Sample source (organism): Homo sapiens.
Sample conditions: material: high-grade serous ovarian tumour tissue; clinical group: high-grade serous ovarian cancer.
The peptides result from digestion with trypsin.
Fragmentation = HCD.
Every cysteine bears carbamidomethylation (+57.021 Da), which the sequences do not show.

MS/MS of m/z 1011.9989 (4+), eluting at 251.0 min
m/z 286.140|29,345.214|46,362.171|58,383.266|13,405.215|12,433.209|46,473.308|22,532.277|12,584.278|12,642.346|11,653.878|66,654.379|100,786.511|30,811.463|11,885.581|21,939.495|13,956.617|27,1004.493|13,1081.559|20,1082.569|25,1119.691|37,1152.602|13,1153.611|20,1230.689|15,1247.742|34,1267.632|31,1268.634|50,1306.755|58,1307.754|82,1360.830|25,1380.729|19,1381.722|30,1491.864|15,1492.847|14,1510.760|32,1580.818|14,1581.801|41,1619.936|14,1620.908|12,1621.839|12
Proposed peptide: FVDAVNSAFWSDADHTDFIDTAGAMLQYAVSLLKPTK (probable)
Modified residues: none
Chemical formula: C184H274N44O57S
Calculated monoisotopic mass: 4043.9615 Da
Precursor error: +1.2 ppm
Explained intensity: 37%
Source protein: Ubiquinone biosynthesis monooxygenase COQ6, mitochondrial (COQ6, Q9Y2Z9)
Taxon: Homo sapiens
Stretches of unproven order: F1-D3, N6-A22, G23-A24, S31-L33, P35-K37
Fragment annotation:
| m/z | ion |
|---|---|
| 286.140 | int VDA |
| 345.214 | y3 |
| 362.171 | b3 |
| 405.215 | a4 |
| 433.209 | b4 |
| 473.308 | y4 |
| 532.277 | b5 |
| 786.511 | y7 |
| 885.581 | y8 |
| 956.617 | y9 |
| 1119.691 | y10 |
| 1247.742 | y11 |
| 1360.830 | y12 |
| 1491.864 | y13 |
| 1619.936 | y15 |